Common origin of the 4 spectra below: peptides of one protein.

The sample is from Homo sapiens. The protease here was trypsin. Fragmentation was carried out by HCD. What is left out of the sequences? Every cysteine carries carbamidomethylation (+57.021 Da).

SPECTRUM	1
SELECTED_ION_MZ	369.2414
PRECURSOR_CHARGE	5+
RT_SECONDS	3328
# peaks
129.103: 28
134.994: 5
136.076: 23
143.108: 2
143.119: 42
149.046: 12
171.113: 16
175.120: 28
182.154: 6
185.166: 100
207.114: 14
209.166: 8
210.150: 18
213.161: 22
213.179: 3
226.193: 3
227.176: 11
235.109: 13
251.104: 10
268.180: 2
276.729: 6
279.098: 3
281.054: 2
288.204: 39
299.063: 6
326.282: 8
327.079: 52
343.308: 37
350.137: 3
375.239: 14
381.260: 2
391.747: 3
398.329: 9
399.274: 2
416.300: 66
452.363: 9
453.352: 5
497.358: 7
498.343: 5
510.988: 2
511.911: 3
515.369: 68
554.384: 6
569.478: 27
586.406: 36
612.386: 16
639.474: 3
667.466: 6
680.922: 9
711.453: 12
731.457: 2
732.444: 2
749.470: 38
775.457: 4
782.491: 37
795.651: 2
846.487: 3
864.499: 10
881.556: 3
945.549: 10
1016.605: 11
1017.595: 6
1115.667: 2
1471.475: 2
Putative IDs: {"VLVAVKRVIDYAVKIR": 0.99}
Fragment matches:
mz,ion
136.076,imm Y
143.119,internal VA-CO
171.113,internal VA
175.120,y1
185.166,a2
207.114,internal YA-CO
213.161,b2
235.109,internal YA
251.104,internal DY-CO
279.098,internal DY
288.204,y2
350.137,internal DYA
375.239,y6(2+)
399.274,y3-NH3
416.300,y3
497.358,y4-H2O
498.343,y4-NH3
510.988,y13(3+)
515.369,y4
586.406,y5
680.922,y11(2+)
732.444,y6-NH3
749.470,y6
846.487,y7-H2O
864.499,y7

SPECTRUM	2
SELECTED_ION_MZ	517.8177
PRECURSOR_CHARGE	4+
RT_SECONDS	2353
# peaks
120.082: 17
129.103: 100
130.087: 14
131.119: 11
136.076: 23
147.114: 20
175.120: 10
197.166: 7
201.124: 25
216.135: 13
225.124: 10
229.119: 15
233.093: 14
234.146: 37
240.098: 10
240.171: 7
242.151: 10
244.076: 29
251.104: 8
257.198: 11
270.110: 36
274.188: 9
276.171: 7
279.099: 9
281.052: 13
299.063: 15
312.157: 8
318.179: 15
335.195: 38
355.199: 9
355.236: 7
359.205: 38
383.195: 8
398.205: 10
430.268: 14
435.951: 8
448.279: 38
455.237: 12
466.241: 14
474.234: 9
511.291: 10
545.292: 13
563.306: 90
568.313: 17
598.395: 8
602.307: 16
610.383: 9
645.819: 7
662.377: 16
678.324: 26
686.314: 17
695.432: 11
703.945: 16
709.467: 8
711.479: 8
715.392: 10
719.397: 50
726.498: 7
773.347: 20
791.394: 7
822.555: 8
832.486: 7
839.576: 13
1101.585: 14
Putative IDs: {"KKKIEVIKPGDLGVDLTSK": 0.99}
Fragment matches:
mz,ion
129.103,b2(2+)
130.087,y1-NH3
147.114,y1
201.124,internal EV-CO
216.135,y2-H2O
229.119,internal EV
234.146,y2
240.171,b2-NH3
257.198,b2
270.110,internal PGD
335.195,y3
355.236,b6-NH3(2+)
383.195,internal PGDL
398.205,internal KPGD
430.268,y4-H2O
448.279,y4
545.292,y5-H2O
563.306,y5
662.377,y6
695.432,b13-NH3(2+)
703.945,b13(2+)
709.467,b6-NH3
719.397,y7
726.498,b6
822.555,b7-NH3
832.486,y8
839.576,b7
1101.585,y11

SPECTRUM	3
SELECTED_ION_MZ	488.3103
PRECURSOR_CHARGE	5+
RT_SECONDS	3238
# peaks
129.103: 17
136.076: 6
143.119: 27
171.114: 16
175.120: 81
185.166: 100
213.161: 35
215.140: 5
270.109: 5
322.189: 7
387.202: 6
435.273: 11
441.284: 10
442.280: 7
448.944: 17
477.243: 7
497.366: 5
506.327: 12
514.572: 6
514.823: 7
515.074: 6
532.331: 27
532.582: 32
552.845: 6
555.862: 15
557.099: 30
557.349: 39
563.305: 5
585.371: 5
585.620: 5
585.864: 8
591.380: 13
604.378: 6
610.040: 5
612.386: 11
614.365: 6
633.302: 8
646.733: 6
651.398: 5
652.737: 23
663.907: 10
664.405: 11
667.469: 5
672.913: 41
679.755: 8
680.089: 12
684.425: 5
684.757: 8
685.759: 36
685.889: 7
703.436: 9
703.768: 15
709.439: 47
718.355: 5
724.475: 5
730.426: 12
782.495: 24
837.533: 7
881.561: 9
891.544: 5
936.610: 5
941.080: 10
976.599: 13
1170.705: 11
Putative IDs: {"VLVAVKRVIDYAVKIRVKPDR": 0.99}
Fragment matches:
mz,ion
136.076,imm Y
143.119,internal VA-CO
171.114,internal VA
175.120,y1
185.166,a2
213.161,b2
387.202,y3
442.280,y7(2+)
448.944,y11(3+)
506.327,y8(2+)
555.862,y9(2+)
591.380,y10(2+)
610.040,y15(3+)
614.365,y5
652.737,y16(3+)
663.907,y11-H2O(2+)
664.405,y11-H2O(2+) M+1
672.913,y11(2+)
685.759,y17(3+)
709.439,y18(3+)
730.426,y12(2+)

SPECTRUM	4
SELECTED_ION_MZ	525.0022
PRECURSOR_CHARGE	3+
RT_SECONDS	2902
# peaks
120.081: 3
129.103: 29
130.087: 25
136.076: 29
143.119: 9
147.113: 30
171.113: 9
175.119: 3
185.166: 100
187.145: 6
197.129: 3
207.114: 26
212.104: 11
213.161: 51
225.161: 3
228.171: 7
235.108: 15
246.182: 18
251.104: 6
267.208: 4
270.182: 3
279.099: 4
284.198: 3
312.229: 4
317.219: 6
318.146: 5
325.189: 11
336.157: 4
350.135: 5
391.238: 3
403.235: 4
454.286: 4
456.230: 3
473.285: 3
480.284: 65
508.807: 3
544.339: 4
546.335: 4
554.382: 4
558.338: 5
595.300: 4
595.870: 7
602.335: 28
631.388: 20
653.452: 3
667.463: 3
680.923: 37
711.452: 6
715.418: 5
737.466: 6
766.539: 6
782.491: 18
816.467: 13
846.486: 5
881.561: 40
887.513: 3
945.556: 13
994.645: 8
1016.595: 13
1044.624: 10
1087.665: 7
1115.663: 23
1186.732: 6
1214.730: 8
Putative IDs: {"VLVAVKRVIDYAVK": 0.99}
Fragment matches:
mz,ion
129.103,y1-H2O
130.087,y1-NH3
136.076,imm Y
143.119,internal VA-CO
147.113,y1
171.113,internal VA
185.166,a2
207.114,internal YA-CO
213.161,b2
228.171,y2-H2O
235.108,internal YA
246.182,y2
251.104,internal DY-CO
270.182,internal VAV
279.099,internal DY
284.198,internal LVA
312.229,b3
317.219,y3
350.135,internal DYA
454.286,y12(3+)
473.285,y8-H2O(2+)
480.284,y4
546.335,y9(2+)
595.870,y10(2+)
631.388,y11(2+)
680.923,y12(2+)
737.466,y13(2+)
766.539,b7
945.556,y8-H2O

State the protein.
Electron transfer flavoprotein subunit beta (ETFB, P38117).

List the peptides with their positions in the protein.
VLVAVKRVIDYAVK (6-19), VLVAVKRVIDYAVKIR (6-21), VLVAVKRVIDYAVKIRVKPDR (6-26), KKKIEVIKPGDLGVDLTSK (203-221).

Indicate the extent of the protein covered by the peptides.
40 of 255 amino acid residues (16%).